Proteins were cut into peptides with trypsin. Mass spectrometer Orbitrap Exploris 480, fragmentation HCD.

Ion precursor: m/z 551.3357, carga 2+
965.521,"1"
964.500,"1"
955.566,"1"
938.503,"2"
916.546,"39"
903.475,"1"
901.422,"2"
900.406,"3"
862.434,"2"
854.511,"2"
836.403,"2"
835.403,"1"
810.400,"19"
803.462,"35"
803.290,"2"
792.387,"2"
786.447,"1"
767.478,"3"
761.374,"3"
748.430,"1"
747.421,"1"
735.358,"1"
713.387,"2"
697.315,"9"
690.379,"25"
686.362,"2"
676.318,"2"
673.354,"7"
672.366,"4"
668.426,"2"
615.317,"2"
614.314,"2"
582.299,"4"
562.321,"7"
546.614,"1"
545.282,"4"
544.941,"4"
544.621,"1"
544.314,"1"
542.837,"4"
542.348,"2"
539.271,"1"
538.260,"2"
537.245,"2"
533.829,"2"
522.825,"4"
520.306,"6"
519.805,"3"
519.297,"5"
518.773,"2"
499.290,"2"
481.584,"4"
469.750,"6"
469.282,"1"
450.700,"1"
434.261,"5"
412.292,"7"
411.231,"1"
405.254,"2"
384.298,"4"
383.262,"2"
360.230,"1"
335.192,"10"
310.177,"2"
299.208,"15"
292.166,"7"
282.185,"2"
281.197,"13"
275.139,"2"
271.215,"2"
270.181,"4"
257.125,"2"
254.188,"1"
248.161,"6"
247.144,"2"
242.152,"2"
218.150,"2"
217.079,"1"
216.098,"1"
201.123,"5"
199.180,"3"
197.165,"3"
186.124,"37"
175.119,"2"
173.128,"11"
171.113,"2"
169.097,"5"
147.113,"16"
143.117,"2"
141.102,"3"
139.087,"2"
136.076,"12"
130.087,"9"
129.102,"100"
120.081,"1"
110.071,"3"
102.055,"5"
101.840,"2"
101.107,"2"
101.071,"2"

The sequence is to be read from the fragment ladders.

From precursor m/z 551.3357 and charge 2+, the neutral mass comes to 1100.657 Da.

The y ions, taken from the C-terminus, build up from water plus a proton (19.018):
y1 147.113: +128.095 = K
y2 248.161: +101.048 = T
y3 335.192: +87.031 = S
y4 434.261: +99.069 = V
y5 562.321: +128.060 = Q
y6 690.379: +128.058 = Q
y7 803.462: +113.083 = L/I
y8 916.546: +113.084 = L/I
Difference between MH+ and the last y ion: 185.12 = a mass that would fit G + K

The b series is read from the N-terminus and starts from a proton (1.007):
b2 186.124: +185.117 = a mass that would fit G + K
b3 299.208: +113.084 = L/I
b4 412.292: +113.084 = L/I
b 767.478: +355.186 = a gap, left open
b 854.511: +87.033 = S
b 955.566: +101.055 = T
From the last b ion to the whole peptide (MH+ - H2O): 128.09 = K

Result: [185.117 Da]LLQQVSTK, incomplete where a mass is shown. I and L are not distinguished.

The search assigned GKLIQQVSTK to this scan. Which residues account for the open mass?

- GK: calculated 185.116, observed 185.117
Calculated mass 1100.655 Da; observed 1100.657 Da.

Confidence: firm, 99%
Peaks accounted for:
Q immonium: 101.071
K immonium: 101.107
y1-H2O: 129.102
y1-NH3: 130.087
y1: 147.113
b2-NH3: 169.097
b2: 186.124
int IQ: 242.152
y2: 248.161
int QQ: 257.125
a3: 271.215
b3-H2O: 281.197
b3-NH3: 282.185
b3: 299.208
y3: 335.192
a4: 384.298
b4: 412.292
y4: 434.261
b9-H2O++: 469.282
y9++: 522.825
y5-H2O: 544.314
y5: 562.321
y6-H2O: 672.366
y6-NH3: 673.354
y6: 690.379
b7: 767.478
y7: 803.462
b8: 854.511
y8: 916.546
b9: 955.566